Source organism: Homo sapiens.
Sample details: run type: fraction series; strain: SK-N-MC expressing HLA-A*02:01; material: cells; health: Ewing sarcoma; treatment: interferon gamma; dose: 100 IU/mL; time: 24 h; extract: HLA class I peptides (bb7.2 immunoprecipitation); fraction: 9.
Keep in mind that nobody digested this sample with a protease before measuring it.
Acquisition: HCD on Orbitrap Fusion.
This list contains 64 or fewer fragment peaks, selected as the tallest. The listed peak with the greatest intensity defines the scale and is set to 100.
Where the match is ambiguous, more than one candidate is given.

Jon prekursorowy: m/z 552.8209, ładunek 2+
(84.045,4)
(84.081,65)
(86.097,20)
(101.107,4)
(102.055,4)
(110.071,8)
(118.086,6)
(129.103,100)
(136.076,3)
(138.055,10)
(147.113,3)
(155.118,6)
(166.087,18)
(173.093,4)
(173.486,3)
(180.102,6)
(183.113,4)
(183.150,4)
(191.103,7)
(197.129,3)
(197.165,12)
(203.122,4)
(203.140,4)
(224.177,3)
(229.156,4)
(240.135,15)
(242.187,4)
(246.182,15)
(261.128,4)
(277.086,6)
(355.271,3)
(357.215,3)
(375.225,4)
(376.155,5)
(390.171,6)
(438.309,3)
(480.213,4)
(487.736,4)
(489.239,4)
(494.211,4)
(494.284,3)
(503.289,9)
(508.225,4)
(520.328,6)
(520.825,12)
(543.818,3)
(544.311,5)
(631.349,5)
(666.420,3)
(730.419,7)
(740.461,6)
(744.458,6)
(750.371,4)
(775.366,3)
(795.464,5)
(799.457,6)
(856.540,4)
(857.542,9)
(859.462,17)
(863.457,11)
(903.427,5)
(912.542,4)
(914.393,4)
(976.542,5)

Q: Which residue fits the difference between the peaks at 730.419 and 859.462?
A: Between the peaks lies a gap of 129.043, matching glutamate (E), for which the residue mass is 129.043.

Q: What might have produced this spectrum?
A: KILM(ox)EVEKV (very strong)

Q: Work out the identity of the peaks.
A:
84.045: immonium E-H2O
84.081: immonium K-NH3
86.097: immonium L/I
101.107: a1
102.055: immonium E
118.086: y1
224.177: b2-H2O
229.156: y2-NH3
242.187: b2
246.182: y2
355.271: b3
357.215: y3-H2O
375.225: y3
376.155: internal M(ox)EV
390.171: internal LM(ox)E
438.309: b4-CH4SO
489.239: internal LM(ox)EV
494.284: b8++
520.825: precursor-CH4SO++
543.818: precursor-H2O++
544.311: precursor-NH3++
631.349: b5
666.420: b6-CH4SO
730.419: b6
750.371: y6
795.464: b7-CH4SO
799.457: y7-CH4SO
859.462: b7
863.457: y7
912.542: y8-CH4SO
976.542: y8

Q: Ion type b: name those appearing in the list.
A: b2, b3, b5, b6, b7 and b8.

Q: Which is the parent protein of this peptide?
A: Putative RNA-binding protein Luc7-like 1 (LUC7L, Q9NQ29), residues 154 to 162.